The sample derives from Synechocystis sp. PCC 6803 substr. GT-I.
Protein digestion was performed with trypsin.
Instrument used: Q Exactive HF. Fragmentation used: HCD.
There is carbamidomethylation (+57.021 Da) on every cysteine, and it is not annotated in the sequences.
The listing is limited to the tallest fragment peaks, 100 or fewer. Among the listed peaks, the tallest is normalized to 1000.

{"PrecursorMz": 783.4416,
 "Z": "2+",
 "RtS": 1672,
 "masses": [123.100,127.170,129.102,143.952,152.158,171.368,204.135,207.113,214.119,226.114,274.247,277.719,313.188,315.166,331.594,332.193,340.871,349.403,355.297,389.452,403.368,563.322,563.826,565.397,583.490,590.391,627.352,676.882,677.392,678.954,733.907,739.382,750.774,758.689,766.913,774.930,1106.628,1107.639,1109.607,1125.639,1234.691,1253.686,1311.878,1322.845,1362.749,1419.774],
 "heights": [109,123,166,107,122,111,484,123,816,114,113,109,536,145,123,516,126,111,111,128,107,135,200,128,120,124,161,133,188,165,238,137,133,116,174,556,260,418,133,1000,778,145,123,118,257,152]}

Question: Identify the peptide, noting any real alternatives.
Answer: VNVQPIREAVQQGK
Confidence: confident

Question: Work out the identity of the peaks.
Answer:
129.102 y1-H2O
204.135 y2
214.119 b2
313.188 b3
315.166 y3-NH3
332.193 y3
563.322 y10++
627.352 y11++
676.882 y12++
733.907 y13++
774.930 precursor-NH3++
1106.628 b10
1125.639 y10
1234.691 b11
1253.686 y11
1362.749 b12
1419.774 b13

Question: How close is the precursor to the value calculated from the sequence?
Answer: Calculation gives m/z 783.4415, hence an error of +0.1 ppm.

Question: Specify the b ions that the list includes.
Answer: b2, b3, b10, b11, b12 and b13.

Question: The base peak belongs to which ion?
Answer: The signal at m/z 1125.639 is annotated y10: the last 10 residues (PIREAVQQGK), charge 1+.

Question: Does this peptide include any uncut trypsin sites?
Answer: Number missed: 1, directly after R7.